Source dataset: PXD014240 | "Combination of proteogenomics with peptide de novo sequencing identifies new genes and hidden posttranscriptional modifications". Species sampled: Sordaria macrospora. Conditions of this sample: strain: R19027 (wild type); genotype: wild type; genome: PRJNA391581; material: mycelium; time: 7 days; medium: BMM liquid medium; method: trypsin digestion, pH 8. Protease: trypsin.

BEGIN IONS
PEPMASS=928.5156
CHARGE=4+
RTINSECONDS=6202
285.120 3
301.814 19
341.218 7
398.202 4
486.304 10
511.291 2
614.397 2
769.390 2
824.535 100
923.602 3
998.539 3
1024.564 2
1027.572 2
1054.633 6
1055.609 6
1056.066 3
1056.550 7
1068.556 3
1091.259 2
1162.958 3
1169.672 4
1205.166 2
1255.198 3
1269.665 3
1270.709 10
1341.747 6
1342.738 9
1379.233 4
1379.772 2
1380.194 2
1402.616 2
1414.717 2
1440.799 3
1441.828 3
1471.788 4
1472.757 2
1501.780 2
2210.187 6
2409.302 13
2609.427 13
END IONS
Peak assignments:
ion	m/z
y4	486.304
y5	614.397
y7	824.535
y8	923.602
y9	1054.633
y10	1169.672
y11	1270.709
y12	1341.747
y13	1440.799
y22	2409.302
y22²⁺	1205.166
y24	2609.427
b3	341.218
b5-H2O	511.291
Matches:
1. LINTSLQNAFTVSLVGHTFQVVATDMVPIKPITR: good
Chemical formula: C168H276N44O48S
Theoretical neutral mass: 3710.0229 Da
Matched intensity: 64%
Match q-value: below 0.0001
Protein: laccase (SMACR_08663, A0A8S8ZMV0)
Species: Sordaria macrospora
Measured neutral mass: 3710.033 Da